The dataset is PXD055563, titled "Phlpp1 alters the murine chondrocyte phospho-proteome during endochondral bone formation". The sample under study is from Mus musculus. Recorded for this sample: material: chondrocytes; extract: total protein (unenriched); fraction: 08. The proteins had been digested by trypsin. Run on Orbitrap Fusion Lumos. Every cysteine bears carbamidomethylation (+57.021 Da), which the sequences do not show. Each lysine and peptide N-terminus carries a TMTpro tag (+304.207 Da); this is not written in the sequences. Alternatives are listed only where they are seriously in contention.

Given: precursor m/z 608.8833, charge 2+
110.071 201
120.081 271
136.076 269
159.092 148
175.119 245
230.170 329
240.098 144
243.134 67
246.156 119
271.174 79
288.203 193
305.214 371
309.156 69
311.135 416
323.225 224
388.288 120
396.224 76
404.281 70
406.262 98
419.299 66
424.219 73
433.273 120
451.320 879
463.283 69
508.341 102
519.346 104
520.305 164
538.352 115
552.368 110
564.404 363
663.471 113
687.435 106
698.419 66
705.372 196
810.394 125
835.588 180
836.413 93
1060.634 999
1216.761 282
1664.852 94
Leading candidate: TLPAIELR, 90%
Modified residues: only the fixed ones
Molecular formula: C49[13C]7H98N12[15N]2O15
Calculated monoisotopic mass: 1215.7512 Da
Share of listed intensity explained: 19%
Cleavages seen: 5 of 7
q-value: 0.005
Organism: Mus musculus
Order not shown by the fragments: P3-A4, I5-E6
Fragment annotation:
y1: 175.119
y2-NH3: 271.174
y2: 288.203
intact tag: 305.214
b1: 406.262
b2: 519.346
b4: 687.435
y6: 698.419
parent: 1216.761